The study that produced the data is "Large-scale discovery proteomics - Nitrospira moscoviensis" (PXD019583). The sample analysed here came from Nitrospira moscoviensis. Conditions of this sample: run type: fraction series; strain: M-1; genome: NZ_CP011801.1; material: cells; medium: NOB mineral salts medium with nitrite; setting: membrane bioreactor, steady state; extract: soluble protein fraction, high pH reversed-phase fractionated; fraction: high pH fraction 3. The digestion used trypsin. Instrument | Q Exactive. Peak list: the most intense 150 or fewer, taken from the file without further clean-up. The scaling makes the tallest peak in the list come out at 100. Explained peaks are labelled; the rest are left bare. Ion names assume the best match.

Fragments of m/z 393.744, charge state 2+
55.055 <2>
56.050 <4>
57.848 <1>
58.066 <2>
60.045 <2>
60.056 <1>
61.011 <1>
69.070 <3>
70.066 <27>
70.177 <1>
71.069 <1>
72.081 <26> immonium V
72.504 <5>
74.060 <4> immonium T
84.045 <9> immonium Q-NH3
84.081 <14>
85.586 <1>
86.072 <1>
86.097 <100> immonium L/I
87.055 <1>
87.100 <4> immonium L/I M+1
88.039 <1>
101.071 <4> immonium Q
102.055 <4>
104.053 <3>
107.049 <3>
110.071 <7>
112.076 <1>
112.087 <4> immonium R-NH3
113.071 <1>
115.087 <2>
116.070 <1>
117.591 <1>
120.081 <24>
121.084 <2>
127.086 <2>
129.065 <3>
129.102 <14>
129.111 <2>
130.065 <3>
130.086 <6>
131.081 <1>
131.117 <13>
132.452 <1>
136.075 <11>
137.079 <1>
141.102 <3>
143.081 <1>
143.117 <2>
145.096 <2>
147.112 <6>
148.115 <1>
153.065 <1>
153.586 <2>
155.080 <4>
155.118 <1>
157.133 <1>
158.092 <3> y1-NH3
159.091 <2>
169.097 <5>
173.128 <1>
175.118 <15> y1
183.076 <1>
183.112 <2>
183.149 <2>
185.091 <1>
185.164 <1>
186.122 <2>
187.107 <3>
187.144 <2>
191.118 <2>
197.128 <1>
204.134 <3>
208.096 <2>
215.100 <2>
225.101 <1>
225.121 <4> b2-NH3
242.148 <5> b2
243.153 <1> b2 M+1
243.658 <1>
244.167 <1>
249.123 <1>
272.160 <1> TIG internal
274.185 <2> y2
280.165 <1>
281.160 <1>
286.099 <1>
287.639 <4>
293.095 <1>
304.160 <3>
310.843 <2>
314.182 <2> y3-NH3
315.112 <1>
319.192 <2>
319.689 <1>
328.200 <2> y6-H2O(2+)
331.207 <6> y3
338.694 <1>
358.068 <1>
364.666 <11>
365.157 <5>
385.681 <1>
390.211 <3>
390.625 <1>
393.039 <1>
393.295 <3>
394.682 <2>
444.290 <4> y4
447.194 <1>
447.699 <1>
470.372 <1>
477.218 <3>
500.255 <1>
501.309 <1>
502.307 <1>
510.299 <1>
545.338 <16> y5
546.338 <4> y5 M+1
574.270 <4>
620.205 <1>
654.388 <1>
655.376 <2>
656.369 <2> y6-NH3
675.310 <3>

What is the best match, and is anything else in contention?
LQTIGVR
Reliability: almost certain, 98%

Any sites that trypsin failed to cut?
It has none.

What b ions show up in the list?
b2.

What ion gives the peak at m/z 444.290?
The signal at m/z 444.290 corresponds to y4, namely the last 4 residues (IGVR), charge 1+.